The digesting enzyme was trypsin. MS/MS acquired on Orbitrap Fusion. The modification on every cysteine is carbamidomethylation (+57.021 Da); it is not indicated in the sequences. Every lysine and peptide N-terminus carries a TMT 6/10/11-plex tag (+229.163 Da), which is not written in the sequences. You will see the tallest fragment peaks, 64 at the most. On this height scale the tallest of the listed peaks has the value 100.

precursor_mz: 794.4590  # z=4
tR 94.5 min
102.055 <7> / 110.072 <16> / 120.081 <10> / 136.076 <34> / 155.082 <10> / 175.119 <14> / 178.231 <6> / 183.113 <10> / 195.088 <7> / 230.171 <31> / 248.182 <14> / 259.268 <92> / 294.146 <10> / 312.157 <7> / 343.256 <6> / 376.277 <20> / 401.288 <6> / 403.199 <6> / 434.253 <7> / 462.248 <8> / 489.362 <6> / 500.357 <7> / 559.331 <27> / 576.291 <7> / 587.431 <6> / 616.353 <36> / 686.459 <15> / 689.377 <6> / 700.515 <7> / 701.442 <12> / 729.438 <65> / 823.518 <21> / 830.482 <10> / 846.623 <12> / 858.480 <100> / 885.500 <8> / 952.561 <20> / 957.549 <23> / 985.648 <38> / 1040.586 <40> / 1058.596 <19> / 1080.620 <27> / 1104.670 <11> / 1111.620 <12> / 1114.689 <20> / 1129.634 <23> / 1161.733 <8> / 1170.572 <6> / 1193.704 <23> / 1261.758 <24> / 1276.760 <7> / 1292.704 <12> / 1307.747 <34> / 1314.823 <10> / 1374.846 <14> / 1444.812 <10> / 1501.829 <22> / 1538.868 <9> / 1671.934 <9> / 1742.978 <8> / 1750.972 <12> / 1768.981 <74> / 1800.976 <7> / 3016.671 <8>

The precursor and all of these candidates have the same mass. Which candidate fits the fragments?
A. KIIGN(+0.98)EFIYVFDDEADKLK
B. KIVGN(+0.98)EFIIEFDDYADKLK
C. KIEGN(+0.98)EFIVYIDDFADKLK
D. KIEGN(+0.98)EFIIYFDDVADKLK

A

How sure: very strong
Marked peaks:
  376.28 y1
  489.36 y2
  846.62 y3
  1161.73 y6
  1276.76 y7
  1538.87 y9
  1800.98 y11
  957.55 y12²⁺
  587.43 b1
  700.52 b2
  985.65 b5
  1114.69 b6
  1261.76 b7
  1374.85 b8
  102.06 imm E
  120.08 imm F
  136.08 imm Y
  230.17 tag ion